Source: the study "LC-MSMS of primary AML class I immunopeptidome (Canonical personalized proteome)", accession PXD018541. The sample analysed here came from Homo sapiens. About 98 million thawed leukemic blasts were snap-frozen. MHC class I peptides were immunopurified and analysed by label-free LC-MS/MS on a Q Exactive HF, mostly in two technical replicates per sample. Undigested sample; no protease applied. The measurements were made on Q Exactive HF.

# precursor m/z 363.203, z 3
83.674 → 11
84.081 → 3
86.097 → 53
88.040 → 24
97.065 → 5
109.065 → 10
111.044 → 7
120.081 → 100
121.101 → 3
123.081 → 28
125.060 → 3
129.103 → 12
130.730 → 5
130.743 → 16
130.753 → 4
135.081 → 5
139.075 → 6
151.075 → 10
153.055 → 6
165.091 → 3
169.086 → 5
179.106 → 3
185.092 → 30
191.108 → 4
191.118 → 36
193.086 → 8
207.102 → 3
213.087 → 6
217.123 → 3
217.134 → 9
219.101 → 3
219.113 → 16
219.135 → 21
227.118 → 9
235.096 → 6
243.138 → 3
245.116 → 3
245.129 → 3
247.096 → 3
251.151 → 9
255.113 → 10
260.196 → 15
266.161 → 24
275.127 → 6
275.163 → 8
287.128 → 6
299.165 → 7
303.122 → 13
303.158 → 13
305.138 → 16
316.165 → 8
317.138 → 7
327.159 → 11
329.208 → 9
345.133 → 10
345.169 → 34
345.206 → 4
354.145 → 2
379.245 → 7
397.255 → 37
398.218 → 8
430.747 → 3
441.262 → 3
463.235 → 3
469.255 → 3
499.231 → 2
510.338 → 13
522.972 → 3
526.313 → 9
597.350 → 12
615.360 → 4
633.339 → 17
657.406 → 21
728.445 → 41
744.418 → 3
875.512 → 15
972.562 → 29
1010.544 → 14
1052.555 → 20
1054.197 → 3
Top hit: DPFAFIHKI - 0.99
Modifications: none | Elemental formula: C54H78N12O12 | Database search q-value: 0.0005 | Source protein: Lysine-specific demethylase 5B (KDM5B, Q9UGL1) | Residues: 44-52 | Organism: Homo sapiens | Measured neutral mass: 1086.587 Da | Residues the ladder does not order: K8-I9
Peak identities: {"84.08": "immonium K-NH3", "86.10": "immonium L/I", "88.04": "a1", "120.08": "immonium F", "185.09": "a2", "191.12": "int(FA-CO)", "213.09": "b2", "217.13": "int(PF-CO)", "219.11": "int(FA)", "245.13": "int(PF)", "251.15": "int(IH)", "260.20": "y2", "266.16": "int(HK)", "316.17": "int(PFA)", "329.21": "y5++", "379.25": "y3-H2O", "397.26": "y3", "398.22": "int(FIH)", "463.24": "int(PFAF)", "469.26": "int(AFIH)", "510.34": "y4", "526.31": "int(FIHK)", "657.41": "y5", "728.45": "y6", "875.51": "y7", "972.56": "y8"}